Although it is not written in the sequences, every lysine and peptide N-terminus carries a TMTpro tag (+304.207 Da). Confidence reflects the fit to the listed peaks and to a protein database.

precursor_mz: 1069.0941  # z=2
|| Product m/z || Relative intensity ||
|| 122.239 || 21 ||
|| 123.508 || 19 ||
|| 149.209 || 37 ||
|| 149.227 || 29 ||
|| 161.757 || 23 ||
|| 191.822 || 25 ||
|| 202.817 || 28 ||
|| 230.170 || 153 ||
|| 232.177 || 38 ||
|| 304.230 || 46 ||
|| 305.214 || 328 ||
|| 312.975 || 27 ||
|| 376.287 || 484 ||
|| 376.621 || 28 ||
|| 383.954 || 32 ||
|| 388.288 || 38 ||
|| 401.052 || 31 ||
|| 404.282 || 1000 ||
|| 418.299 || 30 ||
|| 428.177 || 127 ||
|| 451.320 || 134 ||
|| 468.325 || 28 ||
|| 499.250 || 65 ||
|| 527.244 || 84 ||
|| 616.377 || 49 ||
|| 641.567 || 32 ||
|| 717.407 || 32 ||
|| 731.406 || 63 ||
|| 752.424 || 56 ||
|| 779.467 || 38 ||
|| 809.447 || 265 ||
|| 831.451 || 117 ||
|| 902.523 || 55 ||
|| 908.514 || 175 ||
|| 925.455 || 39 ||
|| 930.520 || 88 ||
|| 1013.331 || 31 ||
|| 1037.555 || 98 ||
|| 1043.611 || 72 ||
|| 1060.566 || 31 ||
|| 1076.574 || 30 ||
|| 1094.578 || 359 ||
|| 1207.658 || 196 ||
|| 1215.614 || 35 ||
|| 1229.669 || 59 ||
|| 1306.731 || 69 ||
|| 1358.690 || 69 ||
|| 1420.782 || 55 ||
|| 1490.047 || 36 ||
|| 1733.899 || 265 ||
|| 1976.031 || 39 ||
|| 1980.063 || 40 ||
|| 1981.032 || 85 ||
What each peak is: [(451.320, "y1 +K"), (752.424, "y4 +D[-18.0106]GF"), (809.447, "y5 +G"), (908.514, "y6 +V"), (1037.555, "y7 +E"), (1094.578, "y8 +G"), (1207.658, "y9 +L"), (1306.731, "y10 +V"), (1420.782, "y11 +N"), (1733.899, "y14 +PSE"), (404.282, "b1 +V"), (717.407, "b4 +PSE"), (831.451, "b5 +N"), (930.520, "b6 +V"), (1043.611, "b7 +L"), (1229.669, "b9 +GE"), (1076.574, "y8-H2O"), (376.287, "a1"), (902.523, "a6"), (428.177, "int. PSEN"), (527.244, "int. PSENV"), (305.214, "cleaved tag")]
Proposed sequence: VPSENVLGEVGD[-18.0106]GFK
Estimated confidence: good
Modifications: dehydration on D12; Elemental formula: C84[13C]14H155N19[15N]4O29; Calculated monoisotopic mass: 2136.1712 Da; Bond coverage: 10 of 14; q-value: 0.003; Order taken from the database: P2-E4, D12-F14

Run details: The sample was prepared from Mus musculus. The sample: strain: C57BL/6J; genotype: wild type; mixed in run: ages 6, 15, 24 and 30 months. Digestion was done with trypsin. Note that the instrument was Orbitrap Fusion Lumos.